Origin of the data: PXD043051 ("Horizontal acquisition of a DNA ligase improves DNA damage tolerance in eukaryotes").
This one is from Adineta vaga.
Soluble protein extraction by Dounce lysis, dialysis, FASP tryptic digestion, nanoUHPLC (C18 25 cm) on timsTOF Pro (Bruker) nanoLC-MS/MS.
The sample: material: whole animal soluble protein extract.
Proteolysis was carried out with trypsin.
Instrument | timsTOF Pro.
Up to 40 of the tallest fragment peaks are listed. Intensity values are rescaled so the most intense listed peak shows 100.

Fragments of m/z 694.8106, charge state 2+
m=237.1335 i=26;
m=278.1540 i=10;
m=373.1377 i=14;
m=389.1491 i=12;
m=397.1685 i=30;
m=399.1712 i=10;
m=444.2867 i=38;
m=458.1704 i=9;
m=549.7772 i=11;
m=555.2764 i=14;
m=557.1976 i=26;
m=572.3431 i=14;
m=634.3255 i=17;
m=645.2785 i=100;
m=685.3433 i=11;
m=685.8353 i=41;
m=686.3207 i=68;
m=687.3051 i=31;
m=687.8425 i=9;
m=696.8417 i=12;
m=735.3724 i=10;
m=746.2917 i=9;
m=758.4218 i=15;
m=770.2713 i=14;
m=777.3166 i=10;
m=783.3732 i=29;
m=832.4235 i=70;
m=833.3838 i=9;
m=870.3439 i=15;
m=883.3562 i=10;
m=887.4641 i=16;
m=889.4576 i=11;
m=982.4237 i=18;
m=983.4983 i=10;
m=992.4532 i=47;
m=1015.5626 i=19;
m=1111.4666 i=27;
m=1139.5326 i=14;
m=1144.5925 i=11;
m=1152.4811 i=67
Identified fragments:
y2+: 278.15
y5+: 634.33
y6+: 735.37
y7+: 832.42
y8+: 992.45
y9+: 1152.48
y10++: 645.28
b2+: 237.13
b3+: 397.17
b4+: 557.20
b8+: 982.42
b9+: 1111.47
internal-PTNIE: 555.28
internal-PTNIEM: 686.32
Rank 1: VHC(+57.02)C(+57.02)PTNIEMK (prob. 0.99)
Modified residues: carbamidomethylation on C3 and carbamidomethylation on C4; Elemental formula: C56H93N17O18S3; Mass error: +1.4 ppm; Intensity explained: 57%; Cleavages seen: 8 of 10; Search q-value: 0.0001